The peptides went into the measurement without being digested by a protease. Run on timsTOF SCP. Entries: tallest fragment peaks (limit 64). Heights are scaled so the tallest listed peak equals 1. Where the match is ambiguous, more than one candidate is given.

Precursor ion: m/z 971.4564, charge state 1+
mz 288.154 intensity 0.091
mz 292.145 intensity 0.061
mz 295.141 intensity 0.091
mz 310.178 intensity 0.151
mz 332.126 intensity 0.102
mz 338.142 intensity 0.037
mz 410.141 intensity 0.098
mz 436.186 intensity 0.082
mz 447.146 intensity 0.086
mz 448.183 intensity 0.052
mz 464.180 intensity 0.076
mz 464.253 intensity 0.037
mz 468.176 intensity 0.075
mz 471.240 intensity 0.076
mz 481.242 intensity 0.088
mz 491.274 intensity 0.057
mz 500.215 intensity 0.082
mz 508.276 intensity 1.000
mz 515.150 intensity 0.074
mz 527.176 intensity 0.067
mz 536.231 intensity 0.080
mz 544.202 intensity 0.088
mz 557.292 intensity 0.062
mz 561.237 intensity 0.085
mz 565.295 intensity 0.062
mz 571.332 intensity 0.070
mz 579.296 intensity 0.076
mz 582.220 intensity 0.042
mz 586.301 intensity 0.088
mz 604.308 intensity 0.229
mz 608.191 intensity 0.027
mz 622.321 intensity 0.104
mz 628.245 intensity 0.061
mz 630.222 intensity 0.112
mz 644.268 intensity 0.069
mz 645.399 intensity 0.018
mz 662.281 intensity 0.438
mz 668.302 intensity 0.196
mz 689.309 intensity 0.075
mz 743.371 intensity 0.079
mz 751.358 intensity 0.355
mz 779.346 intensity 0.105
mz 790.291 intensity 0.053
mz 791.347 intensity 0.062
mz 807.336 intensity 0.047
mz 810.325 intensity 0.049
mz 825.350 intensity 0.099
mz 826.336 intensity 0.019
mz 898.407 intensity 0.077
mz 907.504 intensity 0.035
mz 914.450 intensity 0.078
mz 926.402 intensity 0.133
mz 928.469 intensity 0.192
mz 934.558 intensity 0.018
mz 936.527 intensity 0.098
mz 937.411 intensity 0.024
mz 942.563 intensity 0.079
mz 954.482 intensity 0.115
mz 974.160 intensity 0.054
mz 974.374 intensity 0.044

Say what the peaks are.
310.178 (y2); 436.186 (a4); 447.146 (b4-NH3); 464.180 (b4); 508.276 (y4); 544.202 (b5-NH3); 561.237 (b5); 604.308 (y5-H2O); 622.321 (y5); 644.268 (b6-H2O); 662.281 (b6); 751.358 (y6); 807.336 (b7-H2O); 825.350 (b7); 914.450 (y7)

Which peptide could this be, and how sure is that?
GYENPTYK
ID confidence: firm
Also possible: -

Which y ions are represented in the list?
y2, y4, y5, y6 and y7.